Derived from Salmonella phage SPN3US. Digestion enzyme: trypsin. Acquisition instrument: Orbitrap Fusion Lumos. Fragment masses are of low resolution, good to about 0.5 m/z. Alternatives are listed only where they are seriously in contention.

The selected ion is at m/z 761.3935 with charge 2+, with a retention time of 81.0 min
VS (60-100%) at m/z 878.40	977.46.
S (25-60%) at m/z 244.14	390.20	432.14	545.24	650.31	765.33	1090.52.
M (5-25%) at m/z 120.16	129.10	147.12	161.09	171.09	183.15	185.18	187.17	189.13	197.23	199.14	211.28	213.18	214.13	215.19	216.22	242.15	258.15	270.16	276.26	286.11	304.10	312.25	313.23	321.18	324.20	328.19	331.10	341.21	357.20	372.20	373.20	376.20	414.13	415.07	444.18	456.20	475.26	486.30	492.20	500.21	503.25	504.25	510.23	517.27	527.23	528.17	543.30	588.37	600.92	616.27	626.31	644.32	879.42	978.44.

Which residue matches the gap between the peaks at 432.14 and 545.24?
Between the peaks lies a gap of 113.10, matching leucine or isoleucine (L/I), for which the residue mass is 113.08.

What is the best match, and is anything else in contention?
1. TSDQLVLDFINEK	99%

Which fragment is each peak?
147.12 y1+
276.26 y2+
390.20 y3+
503.25 y4+
650.31 y5+
765.33 y6+
878.40 y7+
977.46 y8+
1090.52 y9+
189.13 b2+
304.10 b3+
432.14 b4+
545.24 b5+
644.32 b6+
129.10 y1-H2O+
258.15 y2-H2O+
372.20 y3-H2O+
373.20 y3-NH3+
486.30 y4-NH3+
600.92 y10-H2O++
171.09 b2-H2O+
286.11 b3-H2O+
414.13 b4-H2O+
527.23 b5-H2O+
626.31 b6-H2O+
161.09 a2+
517.27 a5+
616.27 a6+
120.16 F immonium
504.25 y4+ isotope
879.42 y7+ isotope
978.44 y8+ isotope

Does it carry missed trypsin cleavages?
Count: 0.